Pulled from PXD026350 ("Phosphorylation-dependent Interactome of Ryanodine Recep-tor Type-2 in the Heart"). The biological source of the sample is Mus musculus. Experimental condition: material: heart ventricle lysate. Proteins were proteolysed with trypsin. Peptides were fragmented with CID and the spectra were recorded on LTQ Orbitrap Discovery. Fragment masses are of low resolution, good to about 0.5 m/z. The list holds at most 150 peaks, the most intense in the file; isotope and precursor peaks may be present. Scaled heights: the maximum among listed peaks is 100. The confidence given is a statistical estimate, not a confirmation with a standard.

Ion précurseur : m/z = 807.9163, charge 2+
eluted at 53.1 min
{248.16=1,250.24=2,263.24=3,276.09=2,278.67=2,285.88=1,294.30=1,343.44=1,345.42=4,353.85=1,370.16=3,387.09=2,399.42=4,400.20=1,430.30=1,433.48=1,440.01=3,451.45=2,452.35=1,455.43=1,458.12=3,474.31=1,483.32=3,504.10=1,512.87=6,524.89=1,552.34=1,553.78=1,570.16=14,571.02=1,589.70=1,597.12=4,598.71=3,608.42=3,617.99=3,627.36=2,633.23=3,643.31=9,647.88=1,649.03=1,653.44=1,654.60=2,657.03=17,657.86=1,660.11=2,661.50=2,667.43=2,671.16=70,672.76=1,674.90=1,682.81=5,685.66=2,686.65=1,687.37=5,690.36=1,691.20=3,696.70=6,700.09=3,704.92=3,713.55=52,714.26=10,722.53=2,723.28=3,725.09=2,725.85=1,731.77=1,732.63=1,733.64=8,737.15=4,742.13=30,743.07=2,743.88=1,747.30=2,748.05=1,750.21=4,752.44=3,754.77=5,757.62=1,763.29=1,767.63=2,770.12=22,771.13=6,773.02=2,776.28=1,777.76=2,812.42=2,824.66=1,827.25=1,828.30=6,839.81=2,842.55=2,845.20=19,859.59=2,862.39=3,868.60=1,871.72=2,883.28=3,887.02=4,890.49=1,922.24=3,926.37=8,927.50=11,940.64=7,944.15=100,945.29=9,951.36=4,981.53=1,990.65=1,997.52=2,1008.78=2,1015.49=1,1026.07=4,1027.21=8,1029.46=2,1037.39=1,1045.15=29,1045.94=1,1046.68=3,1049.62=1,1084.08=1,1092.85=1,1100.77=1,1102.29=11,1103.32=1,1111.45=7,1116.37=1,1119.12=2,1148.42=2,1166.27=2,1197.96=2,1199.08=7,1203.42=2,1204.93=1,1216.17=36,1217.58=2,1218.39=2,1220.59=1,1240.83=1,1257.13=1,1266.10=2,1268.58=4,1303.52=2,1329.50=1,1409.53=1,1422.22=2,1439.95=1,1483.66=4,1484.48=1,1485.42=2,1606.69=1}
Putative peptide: [+57.0215]-AM[+15.9949]VENGGLVTGNPLGI
Confidence: low
Alternative assignments: AM[+15.9949]VE[+57.0215]NGGLVTGNPLGI - very low
Observed mass: 1613.818 Da
Annotation (best match): 570.16 [y6], 571.02 [y6 13C], 617.99 [b5], 657.03 [b6-H2O], 657.86 [b6-H2O 13C], 671.16 [y7], 714.26 [b7-H2O], 770.12 [y8], 771.13 [y8 13C], 845.20 [b8], 883.28 [y9], 922.24 [y10-H2O], 926.37 [b9-H2O], 944.15 [b9], 945.29 [b9 13C], 1027.21 [b10-H2O], 1045.15 [b10], 1102.29 [b11], 1103.32 [b11 13C], 1111.45 [y12], 1216.17 [b12], 1483.66 [b15], 1484.48 [b15 13C]